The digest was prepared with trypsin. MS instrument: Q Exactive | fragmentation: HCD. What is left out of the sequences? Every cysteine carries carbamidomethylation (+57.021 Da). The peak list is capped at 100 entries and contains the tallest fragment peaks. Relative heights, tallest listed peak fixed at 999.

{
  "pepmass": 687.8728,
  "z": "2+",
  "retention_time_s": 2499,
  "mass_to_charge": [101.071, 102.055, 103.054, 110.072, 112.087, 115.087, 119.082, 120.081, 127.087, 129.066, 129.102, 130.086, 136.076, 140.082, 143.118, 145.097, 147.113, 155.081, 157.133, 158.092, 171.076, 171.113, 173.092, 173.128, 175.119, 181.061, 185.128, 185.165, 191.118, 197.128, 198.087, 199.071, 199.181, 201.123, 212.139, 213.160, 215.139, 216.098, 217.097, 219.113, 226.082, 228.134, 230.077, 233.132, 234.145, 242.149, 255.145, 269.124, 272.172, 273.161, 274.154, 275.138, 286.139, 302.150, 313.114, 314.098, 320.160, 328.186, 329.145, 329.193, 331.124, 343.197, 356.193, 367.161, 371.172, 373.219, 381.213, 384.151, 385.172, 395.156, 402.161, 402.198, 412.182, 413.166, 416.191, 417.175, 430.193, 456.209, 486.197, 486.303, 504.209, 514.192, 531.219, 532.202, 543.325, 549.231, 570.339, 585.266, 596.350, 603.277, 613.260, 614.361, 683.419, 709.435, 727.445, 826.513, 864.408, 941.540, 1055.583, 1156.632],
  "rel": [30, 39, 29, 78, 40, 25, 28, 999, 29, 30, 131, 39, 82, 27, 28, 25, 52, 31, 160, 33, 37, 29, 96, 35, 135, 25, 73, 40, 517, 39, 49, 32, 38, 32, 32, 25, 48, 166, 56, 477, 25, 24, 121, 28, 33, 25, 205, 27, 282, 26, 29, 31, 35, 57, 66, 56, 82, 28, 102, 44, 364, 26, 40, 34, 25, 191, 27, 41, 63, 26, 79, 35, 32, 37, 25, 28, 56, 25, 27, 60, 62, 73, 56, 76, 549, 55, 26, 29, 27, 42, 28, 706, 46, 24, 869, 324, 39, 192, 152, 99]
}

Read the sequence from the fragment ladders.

Precursor (2+) at m/z 687.8728: neutral mass 1373.731 Da.

y series, C-terminal residue first, counted from water plus a proton (19.018):
y1 175.119: +156.101 = R
y2 272.172: +97.053 = P
y3 373.219: +101.047 = T
y4 486.303: +113.084 = L/I
y5 543.325: +57.022 = G
y6 614.361: +71.036 = A
y7 727.445: +113.084 = L/I
y8 826.513: +99.068 = V
y9 941.540: +115.027 = D
y10 1055.583: +114.043 = N
y11 1156.632: +101.049 = T
From the end of the y ladder to the whole peptide (MH+): 218.11 = possibly A + F

b series (read from the N-terminus; start 1.007, a proton):
b2 219.113: +218.106 = possibly A + F
b3 320.160: +101.047 = T
b5 549.231: +229.071 = possibly D + N

Combined: (218.106 Da)TNDVLAGLTPR. These steps give only the mass of each gap. L stands for leucine or isoleucine, which have the same mass.

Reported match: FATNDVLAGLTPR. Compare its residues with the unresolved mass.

FA accounts for the 218.106 gap (calc. 218.106).
Peptide mass: 1373.730 Da (calculated).

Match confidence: confident, 99%
Annotation:
175.119 → y1
272.172 → y2
373.219 → y3
486.303 → y4
543.325 → y5
614.361 → y6
727.445 → y7
826.513 → y8
941.540 → y9
1055.583 → y10
1156.632 → y11
219.113 → b2
320.160 → b3
549.231 → b5
158.092 → y1-NH3
255.145 → y2-NH3
356.193 → y3-NH3
596.350 → y6-H2O
709.435 → y7-H2O
302.150 → b3-H2O
416.191 → b4-H2O
417.175 → b4-NH3
531.219 → b5-H2O
532.202 → b5-NH3
191.118 → a2
101.071 → AG-CO internal
129.066 → AG internal
143.118 → GL-CO internal
145.097 → AT-CO internal
155.081 → AT-H2O internal
157.133 → LA-CO internal
171.113 → GL internal
173.092 → AT internal
185.128 → LA internal
185.165 → VL-CO internal
197.128 → LT-H2O internal
198.087 → TN-H2O internal
213.160 → VL internal
215.139 → LT internal
216.098 → TN internal
230.077 → ND internal
242.149 → LAG internal
313.114 → TND-H2O internal
328.186 → DVL internal
329.145 → NDV internal
331.124 → TND internal
343.197 → AGLT internal
402.161 → ATND internal
430.193 → TNDV internal
112.087 → immonium R-NH3
120.081 → immonium F